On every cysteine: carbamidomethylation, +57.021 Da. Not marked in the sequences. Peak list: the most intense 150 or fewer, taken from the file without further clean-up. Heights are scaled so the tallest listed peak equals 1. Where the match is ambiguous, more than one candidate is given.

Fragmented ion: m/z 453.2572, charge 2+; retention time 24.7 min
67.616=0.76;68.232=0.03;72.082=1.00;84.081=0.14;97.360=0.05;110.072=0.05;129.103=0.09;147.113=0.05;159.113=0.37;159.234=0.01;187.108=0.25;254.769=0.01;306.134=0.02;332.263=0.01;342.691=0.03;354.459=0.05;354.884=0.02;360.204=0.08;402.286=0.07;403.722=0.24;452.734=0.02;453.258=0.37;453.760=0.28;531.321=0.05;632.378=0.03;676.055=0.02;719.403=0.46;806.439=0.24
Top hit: VSSTEVRK (prob. 0.99)
Modifications: none
Formula: C37H68N12O14
Theoretical neutral mass: 904.4978 Da
Bond coverage: 6 of 7
Organism: Pseudomonas putida
Observed mass: 904.500 Da
Peak assignments: 72.082 -> immonium V, 84.081 -> immonium K-NH3, 129.103 -> y1-H2O, 147.113 -> y1, 159.113 -> a2, 187.108 -> b2, 360.204 -> y6 2+, 402.286 -> y3, 403.722 -> y7 2+, 453.258 -> precursor 2+, 453.760 -> precursor 2+ M+1, 531.321 -> y4, 632.378 -> y5, 719.403 -> y6, 806.439 -> y7

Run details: Origin (species): Pseudomonas putida KT2440. Experimental condition: strain: PaW85 (KT2440 isogenic); material: whole cells; genotype: rluA deletion; medium: M9 glucose + casamino acids; time: mid-log phase. Proteolysis was carried out with trypsin. The measurements were made on LTQ Orbitrap XL.